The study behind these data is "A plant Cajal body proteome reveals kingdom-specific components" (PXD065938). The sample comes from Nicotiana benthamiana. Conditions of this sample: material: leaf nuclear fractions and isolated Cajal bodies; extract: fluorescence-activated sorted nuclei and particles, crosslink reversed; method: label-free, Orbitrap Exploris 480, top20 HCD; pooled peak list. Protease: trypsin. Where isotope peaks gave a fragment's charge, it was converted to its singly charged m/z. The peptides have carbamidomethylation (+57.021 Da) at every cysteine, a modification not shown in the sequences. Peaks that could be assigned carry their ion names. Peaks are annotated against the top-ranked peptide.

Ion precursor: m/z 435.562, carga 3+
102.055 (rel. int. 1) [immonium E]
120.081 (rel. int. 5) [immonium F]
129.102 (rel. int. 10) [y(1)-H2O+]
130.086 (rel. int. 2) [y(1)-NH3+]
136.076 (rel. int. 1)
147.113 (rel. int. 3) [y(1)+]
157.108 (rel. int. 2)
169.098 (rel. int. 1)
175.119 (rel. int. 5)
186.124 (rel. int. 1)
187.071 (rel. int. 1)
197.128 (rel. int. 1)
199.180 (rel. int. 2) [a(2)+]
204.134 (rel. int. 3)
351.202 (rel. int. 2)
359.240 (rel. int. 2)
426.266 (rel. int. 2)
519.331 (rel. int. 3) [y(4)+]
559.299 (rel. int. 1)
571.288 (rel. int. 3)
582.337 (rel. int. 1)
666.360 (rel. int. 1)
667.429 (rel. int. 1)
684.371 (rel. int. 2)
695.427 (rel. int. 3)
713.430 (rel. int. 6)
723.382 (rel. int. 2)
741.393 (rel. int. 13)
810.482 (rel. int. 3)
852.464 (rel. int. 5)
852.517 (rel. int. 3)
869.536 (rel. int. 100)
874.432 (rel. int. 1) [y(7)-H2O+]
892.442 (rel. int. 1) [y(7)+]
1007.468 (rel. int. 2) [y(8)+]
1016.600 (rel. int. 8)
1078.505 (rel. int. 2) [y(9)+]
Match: ILADEEDPKFK 0.90
Modifications: none | Molecular formula: C59H93N13O20 | Calculated monoisotopic mass: 1303.6660 Da | Explained intensity: 16% | Neutral mass: 1303.664 Da | Residues whose order the peaks leave open: E5-D7, P8-F10